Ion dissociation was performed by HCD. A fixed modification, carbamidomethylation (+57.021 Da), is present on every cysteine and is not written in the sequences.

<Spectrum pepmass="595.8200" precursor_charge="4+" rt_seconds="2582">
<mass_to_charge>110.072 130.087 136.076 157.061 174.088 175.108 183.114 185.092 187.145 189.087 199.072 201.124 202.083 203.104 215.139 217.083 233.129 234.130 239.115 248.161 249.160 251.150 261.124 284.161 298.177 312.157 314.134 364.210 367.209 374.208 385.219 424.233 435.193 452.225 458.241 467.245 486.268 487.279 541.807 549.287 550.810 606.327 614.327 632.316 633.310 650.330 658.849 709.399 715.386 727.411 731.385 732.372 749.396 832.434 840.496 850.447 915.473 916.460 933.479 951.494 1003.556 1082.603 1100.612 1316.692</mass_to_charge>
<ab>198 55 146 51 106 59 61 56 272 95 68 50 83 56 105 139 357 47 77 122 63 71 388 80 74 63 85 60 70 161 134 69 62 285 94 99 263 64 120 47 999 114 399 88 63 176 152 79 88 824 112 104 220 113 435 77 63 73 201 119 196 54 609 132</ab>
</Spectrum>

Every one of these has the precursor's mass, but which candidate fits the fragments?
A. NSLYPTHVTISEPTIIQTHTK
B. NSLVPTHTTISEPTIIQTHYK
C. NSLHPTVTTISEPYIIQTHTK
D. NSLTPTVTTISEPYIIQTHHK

It is C, NSLHPTVTTISEPYIIQTHTK. Matches among the b and y ions: 8 for A, 10 for B, 19 for C and 3 for D.

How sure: 99%
What each peak is: immonium H = 110.072, y1-NH3 = 130.087, immonium Y = 136.076, a2 = 174.088, internal TT-CO = 175.108, internal SL-H2O = 183.114, internal TT-H2O = 185.092, internal TI-CO = 187.145, internal SE-CO = 189.087, internal SE-H2O = 199.072, internal SL = 201.124, b2 = 202.083, internal TT = 203.104, internal TI = 215.139, internal SE = 217.083, internal PY-CO = 233.129, internal PY-CO isotope = 234.130, internal TH = 239.115, y2 = 248.161, internal LH = 251.150, internal PY = 261.124, internal PTV = 298.177, internal SEP = 314.134, y6++ = 364.210, y3-H2O = 367.209, internal PYI = 374.208, y3 = 385.219, a4 = 424.233, b4 = 452.225, b9-H2O++ = 467.245, y4 = 486.268, y9-H2O++ = 541.807, y9++ = 550.810, y10-H2O++ = 606.327, y5 = 614.327, b6-H2O = 632.316, b6 = 650.330, y11++ = 658.849, y6-H2O = 709.399, y12++ = 715.386, y6 = 727.411, b7-H2O = 731.385, b7-NH3 = 732.372, b7 = 749.396, b8-H2O = 832.434, y7 = 840.496, b8 = 850.447, b9-H2O = 933.479, b9 = 951.494, y8 = 1003.556, y9-H2O = 1082.603, y9 = 1100.612, y11 = 1316.692